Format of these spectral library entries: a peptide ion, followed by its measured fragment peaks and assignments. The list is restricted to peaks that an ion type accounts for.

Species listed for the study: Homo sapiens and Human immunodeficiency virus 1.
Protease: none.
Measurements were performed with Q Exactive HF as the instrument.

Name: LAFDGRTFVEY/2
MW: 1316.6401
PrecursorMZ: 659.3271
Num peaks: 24
102.0550 17 E immonium
120.0810 85 F immonium
136.0757 100 Y immonium
157.1336 59 a2
182.0815 68 y1
185.1287 56 b2
201.1234 9 internal VE-CO
229.1182 14 internal VE
235.1081 5 internal FD-CO
249.1233 4 internal TF
263.1027 4 internal FD
293.1133 82 y2-H2O
311.1237 8 y2
761.3945 4 b7
871.4312 36 y7
880.4678 15 a8
908.4626 29 b8
979.5369 36 a9
986.4583 37 y8
1007.5315 53 b9
1108.5815 5 a10
1133.5278 52 y9
1136.5747 30 b10
1204.5651 17 y10
Estimated confidence: 99%

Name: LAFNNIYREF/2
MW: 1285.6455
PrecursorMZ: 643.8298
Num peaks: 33
120.0809 100 F immonium
136.0757 12 Y immonium
157.1339 27 a2
166.0865 10 y1
185.1286 31 b2
191.1181 17 internal AF-CO
219.1131 13 internal AF
229.0933 4 internal NN
234.1241 3 internal FN-CO
262.1189 21 internal FN
277.1186 10 y2-H2O
320.1720 3 internal YR
332.1971 5 b3
342.1775 3 internal NNI
376.1618 8 internal FNN
446.2402 3 b4
451.2303 26 y3
489.2460 3 internal FNNI
543.2568 12 b5-NH3
560.2834 5 b5
614.2936 88 y4
656.3406 3 b6-NH3
727.3778 36 y5
824.3933 5 y6-NH3
841.4208 51 y6
937.4532 3 y7-H2O
938.4359 11 y7-NH3
955.4630 62 y7
992.5319 4 b8
1085.5059 8 y8-NH3
1102.5328 45 y8
1156.5428 3 y9-NH3
1173.5701 17 y9
Estimated confidence: 99%

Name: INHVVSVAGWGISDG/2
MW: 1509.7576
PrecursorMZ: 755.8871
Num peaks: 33
110.0714 21 H immonium
143.1180 18 internal VA-CO
159.0914 49 W immonium
171.1125 19 internal VA
175.0711 14 internal SD-CO
191.0660 13 y2
201.1232 9 internal IS
203.0660 67 internal SD
244.1079 13 internal GW
258.1446 17 internal SVA
260.0878 12 y3-H2O
278.0980 50 y3
301.1296 9 internal GWG
365.1931 28 b3
372.1662 8 internal AGWG
391.1824 6 y4
430.1938 8 y5-H2O
436.2662 7 a4
448.2032 14 y5
464.2610 32 b4
563.3295 36 b5
632.3512 16 b6-H2O
634.2825 9 y6
650.3609 14 b6
691.3038 6 y7
731.4188 31 b7-H2O
749.4291 24 b7
820.4664 33 b8
877.4873 48 b9
1035.5707 11 a10
1063.5674 31 b10
1120.5881 100 b11
1233.6707 17 b12
Estimated confidence: 99%

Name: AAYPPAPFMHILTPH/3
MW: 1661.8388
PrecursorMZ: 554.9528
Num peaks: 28
115.0866 4 a2
120.0809 23 F immonium
136.0757 100 Y immonium
141.1024 5 internal PA-CO
143.0815 4 b2
169.0971 5 internal PA
233.1286 7 internal YP-CO
235.1194 16 y2-H2O
253.1297 33 y2
261.1237 7 internal YP
266.1502 4 internal PPA
306.1452 4 b3
328.2231 4 internal ILT
354.1772 5 y3
449.2512 3 y4-H2O
467.2615 5 y4
580.3459 5 y5
626.3122 4 internal PFMHI
641.3123 8 internal PPAPFM
717.4045 7 y6
739.3973 4 internal PFMHIL
848.4456 3 y7
1074.5547 4 y9-H2O
1092.5664 41 y9
1163.6013 7 y10
1260.6580 32 y11
1339.6992 6 y12-H2O
1357.7090 75 y12
Estimated confidence: 99%

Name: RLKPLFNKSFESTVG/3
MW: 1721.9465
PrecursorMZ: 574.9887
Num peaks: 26
120.0809 33 F immonium
173.1287 8 internal TV-CO
175.1079 22 y2
201.1235 6 internal TV
207.1133 6 internal SF-CO
235.1080 4 internal SF
249.1238 3 internal FE-CO
270.1926 5 b2
277.1186 5 internal FE
398.2881 21 b3
580.4306 9 a5
608.4257 11 b5
727.4978 8 a6
755.4935 13 b6
869.5385 10 b7
997.6326 11 b8
1084.6650 10 b9
1203.7373 6 a10
1231.7317 12 b10
1332.7810 11 a11
1360.7744 57 b11
1429.7968 8 b12-H2O
1447.8059 22 b12
1520.8610 30 a13
1530.8442 100 b13-H2O
1548.8556 96 b13
Estimated confidence: 99%